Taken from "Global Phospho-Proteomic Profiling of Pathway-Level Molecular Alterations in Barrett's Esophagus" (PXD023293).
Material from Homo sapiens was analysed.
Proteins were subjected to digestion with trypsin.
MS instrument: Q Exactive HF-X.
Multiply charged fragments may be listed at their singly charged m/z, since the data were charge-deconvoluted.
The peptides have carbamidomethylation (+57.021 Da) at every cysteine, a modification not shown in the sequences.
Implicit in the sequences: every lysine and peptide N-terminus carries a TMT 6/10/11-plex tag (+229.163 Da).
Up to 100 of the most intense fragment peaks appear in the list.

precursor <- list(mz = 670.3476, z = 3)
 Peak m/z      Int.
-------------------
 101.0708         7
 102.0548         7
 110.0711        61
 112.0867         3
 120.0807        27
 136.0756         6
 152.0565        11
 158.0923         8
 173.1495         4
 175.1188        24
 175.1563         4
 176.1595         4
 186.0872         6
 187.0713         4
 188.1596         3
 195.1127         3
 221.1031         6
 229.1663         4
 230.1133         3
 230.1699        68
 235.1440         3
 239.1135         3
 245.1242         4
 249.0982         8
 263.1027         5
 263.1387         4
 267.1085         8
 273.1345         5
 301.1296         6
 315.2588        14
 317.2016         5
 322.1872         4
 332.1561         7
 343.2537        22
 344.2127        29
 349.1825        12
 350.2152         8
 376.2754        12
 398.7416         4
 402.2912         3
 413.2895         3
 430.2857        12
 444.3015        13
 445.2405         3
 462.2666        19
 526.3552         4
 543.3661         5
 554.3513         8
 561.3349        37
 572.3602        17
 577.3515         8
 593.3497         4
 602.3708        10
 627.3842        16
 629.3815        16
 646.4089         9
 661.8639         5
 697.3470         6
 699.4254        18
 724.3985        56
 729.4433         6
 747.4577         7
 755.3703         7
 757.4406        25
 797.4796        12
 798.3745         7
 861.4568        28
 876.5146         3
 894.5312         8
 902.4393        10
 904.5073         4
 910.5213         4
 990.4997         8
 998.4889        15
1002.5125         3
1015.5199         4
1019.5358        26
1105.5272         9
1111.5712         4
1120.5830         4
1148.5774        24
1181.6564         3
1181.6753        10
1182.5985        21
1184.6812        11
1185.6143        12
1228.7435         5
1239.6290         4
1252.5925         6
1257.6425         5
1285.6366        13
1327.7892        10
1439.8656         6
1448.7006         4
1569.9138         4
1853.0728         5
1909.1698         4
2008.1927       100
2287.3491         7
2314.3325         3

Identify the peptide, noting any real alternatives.
1) ITQGQFDEHYVLSSR (confident)

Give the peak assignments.
101.0708 imm Q; 102.0548 imm E; 110.0711 imm H; 112.0867 imm R-NH3; 120.0807 imm F; 136.0756 imm Y; 158.0923 y1-NH3; 175.1188 y1; 186.0872 int QG; 230.1133 int TQ; 230.1699 intact tag; 235.1440 int YV-CO; 239.1135 int EH-CO; 245.1242 y2-NH3; 249.0982 int EH-H2O; 263.1027 int FD; 263.1387 int YV; 267.1085 int EH; 273.1345 int HY-CO; 301.1296 int HY; 315.2588 a1; 332.1561 y3-NH3; 343.2537 b1; 349.1825 y3; 444.3015 b2; 445.2405 y4-NH3; 462.2666 y4; 554.3513 b3-H2O; 561.3349 y5; 572.3602 b3; 629.3815 b4; 724.3985 y6; 729.4433 a5; 757.4406 b5; 861.4568 y7; 876.5146 a6; 904.5073 b6; 990.4997 y8; 1002.5125 b7-NH3; 1019.5358 b7; 1105.5272 y9; 1120.5830 a8; 1148.5774 b8; 1252.5925 y10; 1257.6425 a9; 1285.6366 b9; 1448.7006 b10

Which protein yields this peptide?
Creatine kinase S-type, mitochondrial (CKMT2, P17540), residues 150 to 164.

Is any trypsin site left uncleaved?
No missed cleavages.